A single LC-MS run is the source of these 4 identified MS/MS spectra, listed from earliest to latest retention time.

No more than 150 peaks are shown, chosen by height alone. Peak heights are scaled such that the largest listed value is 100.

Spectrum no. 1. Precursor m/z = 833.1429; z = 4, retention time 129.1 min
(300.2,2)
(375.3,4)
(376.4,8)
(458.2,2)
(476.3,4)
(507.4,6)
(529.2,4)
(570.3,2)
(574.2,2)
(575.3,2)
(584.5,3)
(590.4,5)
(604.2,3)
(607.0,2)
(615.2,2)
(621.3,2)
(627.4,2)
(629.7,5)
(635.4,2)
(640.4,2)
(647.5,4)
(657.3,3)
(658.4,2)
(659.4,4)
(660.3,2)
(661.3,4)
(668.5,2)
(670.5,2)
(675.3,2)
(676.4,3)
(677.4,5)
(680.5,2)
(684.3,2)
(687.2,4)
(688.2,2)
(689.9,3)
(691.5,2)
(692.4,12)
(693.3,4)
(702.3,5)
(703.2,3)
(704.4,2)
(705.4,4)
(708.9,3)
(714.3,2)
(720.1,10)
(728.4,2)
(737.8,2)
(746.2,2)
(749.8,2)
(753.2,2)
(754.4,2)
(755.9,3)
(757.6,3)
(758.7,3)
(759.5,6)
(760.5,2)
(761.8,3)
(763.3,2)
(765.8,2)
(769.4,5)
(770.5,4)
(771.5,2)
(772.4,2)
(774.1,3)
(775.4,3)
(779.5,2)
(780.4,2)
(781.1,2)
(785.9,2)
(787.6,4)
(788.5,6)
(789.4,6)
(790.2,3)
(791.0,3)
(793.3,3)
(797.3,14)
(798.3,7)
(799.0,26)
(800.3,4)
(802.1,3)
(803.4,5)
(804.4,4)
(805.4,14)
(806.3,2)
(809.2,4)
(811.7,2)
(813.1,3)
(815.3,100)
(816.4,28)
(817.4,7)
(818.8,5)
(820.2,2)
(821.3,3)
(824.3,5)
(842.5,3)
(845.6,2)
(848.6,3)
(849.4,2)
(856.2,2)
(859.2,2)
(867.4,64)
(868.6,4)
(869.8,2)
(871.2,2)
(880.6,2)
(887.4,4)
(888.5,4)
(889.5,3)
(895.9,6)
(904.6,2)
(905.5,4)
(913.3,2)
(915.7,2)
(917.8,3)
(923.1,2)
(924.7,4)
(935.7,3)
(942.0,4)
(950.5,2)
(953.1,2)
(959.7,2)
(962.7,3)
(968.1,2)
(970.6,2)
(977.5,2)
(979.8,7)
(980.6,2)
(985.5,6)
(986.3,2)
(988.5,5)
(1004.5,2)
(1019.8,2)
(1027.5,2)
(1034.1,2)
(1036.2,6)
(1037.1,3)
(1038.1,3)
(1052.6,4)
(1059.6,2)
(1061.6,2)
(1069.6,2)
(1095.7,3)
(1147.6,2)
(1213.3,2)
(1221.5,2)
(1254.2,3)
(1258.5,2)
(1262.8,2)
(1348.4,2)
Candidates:
1. [TMT6plex]-ASPDGYDC[Carbamidomethyl]YFDNVGGEFSNTVIGQMK[TMT6plex], probability 99%
PTMs: a TMT 6/10/11-plex tag on the N-terminus, carbamidomethylation on C8 and a TMT 6/10/11-plex tag on K26; Bonds covered: 8 of 25; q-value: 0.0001
Fragment assignments:
y(1): 376.4
y(2): 507.4
y(3): 635.4
b(5): 657.3
y(4): 692.4
y(4) iso1: 693.3
y(13)^2: 799.0
y(5): 805.4
y(5) iso1: 806.3
b(13)^2: 867.4
y(6): 904.6

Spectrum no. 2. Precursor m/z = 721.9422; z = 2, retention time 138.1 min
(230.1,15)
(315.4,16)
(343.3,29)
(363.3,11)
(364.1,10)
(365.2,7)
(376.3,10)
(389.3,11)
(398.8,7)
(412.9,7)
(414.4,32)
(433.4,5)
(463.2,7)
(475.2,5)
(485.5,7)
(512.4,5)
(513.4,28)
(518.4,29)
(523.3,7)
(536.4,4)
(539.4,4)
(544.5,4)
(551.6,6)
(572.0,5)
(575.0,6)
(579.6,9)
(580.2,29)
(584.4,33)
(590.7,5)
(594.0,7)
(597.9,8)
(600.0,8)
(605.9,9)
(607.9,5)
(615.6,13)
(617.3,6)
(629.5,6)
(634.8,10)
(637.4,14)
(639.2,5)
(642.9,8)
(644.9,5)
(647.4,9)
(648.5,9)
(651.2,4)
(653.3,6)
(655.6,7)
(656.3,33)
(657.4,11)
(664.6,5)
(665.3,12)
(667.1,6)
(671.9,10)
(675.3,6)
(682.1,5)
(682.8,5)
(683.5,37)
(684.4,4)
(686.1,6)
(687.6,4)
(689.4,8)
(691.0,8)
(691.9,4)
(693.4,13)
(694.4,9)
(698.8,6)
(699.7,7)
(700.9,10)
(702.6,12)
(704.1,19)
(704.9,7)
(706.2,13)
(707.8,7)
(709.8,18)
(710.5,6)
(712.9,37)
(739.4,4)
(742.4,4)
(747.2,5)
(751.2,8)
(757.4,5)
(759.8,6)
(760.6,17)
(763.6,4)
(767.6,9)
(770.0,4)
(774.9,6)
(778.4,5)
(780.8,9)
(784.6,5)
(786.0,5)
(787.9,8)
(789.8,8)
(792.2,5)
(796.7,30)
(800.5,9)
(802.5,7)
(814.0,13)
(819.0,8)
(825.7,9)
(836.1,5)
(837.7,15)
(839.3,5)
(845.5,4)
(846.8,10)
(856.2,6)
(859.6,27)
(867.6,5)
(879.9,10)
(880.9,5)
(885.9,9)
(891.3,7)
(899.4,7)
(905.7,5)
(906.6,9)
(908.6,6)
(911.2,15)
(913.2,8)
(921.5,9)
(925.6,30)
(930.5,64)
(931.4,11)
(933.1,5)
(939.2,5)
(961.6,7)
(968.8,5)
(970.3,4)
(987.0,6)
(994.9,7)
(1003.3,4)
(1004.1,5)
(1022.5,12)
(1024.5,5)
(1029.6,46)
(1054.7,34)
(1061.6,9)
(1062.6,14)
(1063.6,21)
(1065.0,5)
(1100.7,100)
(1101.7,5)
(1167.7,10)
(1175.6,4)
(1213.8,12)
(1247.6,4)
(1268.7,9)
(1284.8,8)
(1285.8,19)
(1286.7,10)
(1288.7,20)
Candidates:
1. [TMT6plex]-IAVAVLEEITR, probability 99%
PTMs: a TMT 6/10/11-plex tag on the N-terminus; Bonds covered: 10 of 10; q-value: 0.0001
Fragment assignments:
a(1): 315.4
b(1): 343.3
y(3): 389.3
b(2): 414.4
a(3): 485.5
b(3): 513.4
y(4): 518.4
b(4): 584.4
y(5): 647.4
b(5): 683.5
b(5) iso1: 684.4
precursor-H2O^2: 712.9
y(6): 760.6
b(6): 796.7
y(7): 859.6
b(7): 925.6
y(8): 930.5
y(8) iso1: 931.4
y(9): 1029.6
b(8): 1054.7
y(10): 1100.7
y(10) iso1: 1101.7
b(9): 1167.7
b(10): 1268.7

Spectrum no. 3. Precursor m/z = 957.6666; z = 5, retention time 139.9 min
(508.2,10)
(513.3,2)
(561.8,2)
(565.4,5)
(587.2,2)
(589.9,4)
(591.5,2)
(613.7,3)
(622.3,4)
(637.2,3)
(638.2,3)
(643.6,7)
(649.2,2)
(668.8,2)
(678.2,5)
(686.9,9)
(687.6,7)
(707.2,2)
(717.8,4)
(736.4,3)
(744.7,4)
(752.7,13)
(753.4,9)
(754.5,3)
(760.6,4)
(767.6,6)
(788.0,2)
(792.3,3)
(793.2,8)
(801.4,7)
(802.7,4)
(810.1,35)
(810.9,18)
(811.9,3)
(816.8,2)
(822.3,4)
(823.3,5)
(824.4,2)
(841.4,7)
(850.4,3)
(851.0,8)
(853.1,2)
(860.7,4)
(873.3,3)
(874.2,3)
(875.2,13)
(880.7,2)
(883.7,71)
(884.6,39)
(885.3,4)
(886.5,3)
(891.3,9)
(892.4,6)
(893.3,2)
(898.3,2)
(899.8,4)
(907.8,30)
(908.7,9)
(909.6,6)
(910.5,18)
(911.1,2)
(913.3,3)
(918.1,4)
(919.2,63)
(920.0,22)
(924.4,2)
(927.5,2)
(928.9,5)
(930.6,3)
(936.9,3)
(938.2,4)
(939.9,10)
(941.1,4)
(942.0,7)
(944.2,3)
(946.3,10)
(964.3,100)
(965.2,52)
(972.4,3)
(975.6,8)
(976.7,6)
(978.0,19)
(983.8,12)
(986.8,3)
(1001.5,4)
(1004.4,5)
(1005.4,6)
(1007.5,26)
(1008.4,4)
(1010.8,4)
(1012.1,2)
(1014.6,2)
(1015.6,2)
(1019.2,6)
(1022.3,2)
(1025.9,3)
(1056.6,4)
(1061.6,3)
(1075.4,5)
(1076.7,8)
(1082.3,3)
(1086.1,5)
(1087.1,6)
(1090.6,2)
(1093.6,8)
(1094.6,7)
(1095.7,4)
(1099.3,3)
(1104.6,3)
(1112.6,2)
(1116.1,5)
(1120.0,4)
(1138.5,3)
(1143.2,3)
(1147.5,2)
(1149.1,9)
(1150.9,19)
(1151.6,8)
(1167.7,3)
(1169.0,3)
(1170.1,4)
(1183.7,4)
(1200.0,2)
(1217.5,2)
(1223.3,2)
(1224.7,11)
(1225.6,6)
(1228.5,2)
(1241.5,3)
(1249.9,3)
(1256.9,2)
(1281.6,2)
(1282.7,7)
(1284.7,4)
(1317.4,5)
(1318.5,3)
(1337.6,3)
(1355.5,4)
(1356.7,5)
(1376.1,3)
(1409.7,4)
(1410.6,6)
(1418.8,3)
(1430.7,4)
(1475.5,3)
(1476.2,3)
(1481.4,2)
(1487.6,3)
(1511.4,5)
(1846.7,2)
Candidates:
1. [TMT6plex]-TFLYSEEQK[TMT6plex]DNIPFEFDADSLAFDMENDPVM[Oxidation]GTHK[TMT6plex], probability 95%
PTMs: a TMT 6/10/11-plex tag on the N-terminus, a TMT 6/10/11-plex tag on K9, oxidation on M31 and a TMT 6/10/11-plex tag on K35; Bonds covered: 14 of 34; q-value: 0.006
Fragment assignments:
y(7)^2: 508.2
y(2): 513.3
b(3): 591.5
y(10)^2: 686.9
y(11)^2: 752.7
y(12)^2: 810.1
b(5): 841.4
y(13)^2: 883.7
b(11)^2: 907.8
y(14)^2: 919.2
b(12)^2: 964.3
y(15)^2: 975.6
y(7): 1014.6
y(17)^2: 1076.7
b(15)^2: 1150.9

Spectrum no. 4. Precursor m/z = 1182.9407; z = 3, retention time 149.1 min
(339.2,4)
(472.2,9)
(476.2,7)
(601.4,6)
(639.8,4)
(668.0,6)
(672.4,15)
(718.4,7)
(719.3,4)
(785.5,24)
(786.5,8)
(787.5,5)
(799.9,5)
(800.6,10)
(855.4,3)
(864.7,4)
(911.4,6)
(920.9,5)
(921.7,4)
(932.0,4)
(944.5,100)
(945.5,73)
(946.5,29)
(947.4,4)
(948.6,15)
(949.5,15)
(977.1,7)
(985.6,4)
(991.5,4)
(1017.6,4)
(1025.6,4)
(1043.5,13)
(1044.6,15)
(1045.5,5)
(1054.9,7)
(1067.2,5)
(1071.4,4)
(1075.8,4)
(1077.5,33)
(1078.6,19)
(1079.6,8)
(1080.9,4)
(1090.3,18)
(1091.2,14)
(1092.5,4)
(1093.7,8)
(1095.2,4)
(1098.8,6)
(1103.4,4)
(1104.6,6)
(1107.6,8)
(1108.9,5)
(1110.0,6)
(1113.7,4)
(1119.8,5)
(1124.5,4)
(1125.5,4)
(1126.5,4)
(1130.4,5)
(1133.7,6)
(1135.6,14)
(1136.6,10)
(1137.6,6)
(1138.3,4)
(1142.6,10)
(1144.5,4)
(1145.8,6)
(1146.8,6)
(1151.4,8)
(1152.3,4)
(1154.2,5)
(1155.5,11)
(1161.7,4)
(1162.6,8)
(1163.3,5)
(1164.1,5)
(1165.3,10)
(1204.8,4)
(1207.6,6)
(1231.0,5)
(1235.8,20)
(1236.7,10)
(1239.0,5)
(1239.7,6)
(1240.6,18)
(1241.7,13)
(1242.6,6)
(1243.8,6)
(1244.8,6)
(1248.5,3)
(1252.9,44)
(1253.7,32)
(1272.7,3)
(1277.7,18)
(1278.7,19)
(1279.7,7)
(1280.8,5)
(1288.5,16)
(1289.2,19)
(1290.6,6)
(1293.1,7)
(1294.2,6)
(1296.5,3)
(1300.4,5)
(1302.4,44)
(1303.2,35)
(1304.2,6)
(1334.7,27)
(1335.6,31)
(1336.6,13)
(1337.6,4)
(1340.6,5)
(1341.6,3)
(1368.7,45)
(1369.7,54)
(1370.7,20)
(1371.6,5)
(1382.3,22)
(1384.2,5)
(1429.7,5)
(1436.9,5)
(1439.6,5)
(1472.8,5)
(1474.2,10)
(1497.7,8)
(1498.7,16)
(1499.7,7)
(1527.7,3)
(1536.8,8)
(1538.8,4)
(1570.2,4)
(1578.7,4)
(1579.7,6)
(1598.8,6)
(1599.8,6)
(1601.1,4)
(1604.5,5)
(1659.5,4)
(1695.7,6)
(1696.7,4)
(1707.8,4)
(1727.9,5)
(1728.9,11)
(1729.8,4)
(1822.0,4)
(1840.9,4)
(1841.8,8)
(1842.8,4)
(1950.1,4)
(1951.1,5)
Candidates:
1. [TMT6plex]-LEEALYEYQPLQIETYGPHVPELEMLGR, probability 99%
PTMs: a TMT 6/10/11-plex tag on the N-terminus; Bonds covered: 19 of 27; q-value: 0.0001
Fragment assignments:
b(2): 472.2
y(4): 476.2
b(3): 601.4
b(4): 672.4
y(6): 718.4
y(6) iso1: 719.3
b(5): 785.5
b(5) iso1: 786.5
y(14)^2: 799.9
y(8): 944.5
y(8) iso1: 945.5
b(6): 948.6
y(9): 1043.5
b(7): 1077.5
b(7) iso1: 1078.6
y(19)^2: 1090.3
b(17)^2: 1135.6
y(20)^2: 1154.2
y(10)-H2O: 1162.6
y(21)^2: 1235.8
b(8): 1240.6
b(8) iso1: 1241.7
b(19)^2: 1252.9
y(11): 1277.7
b(20)^2: 1302.4
y(12): 1334.7
b(9): 1368.7
y(25)^2: 1474.2
y(13): 1497.7
b(11): 1578.7
y(14): 1598.8
y(14) iso1: 1599.8
y(15): 1727.9
y(16): 1840.9

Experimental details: Sampled organism(s): Homo sapiens. Sample conditions: fraction: 5. The sample was digested using trypsin. MS/MS on Orbitrap Fusion Lumos, fragmentation by CID. MS2 resolution: low (0.5 m/z tolerance).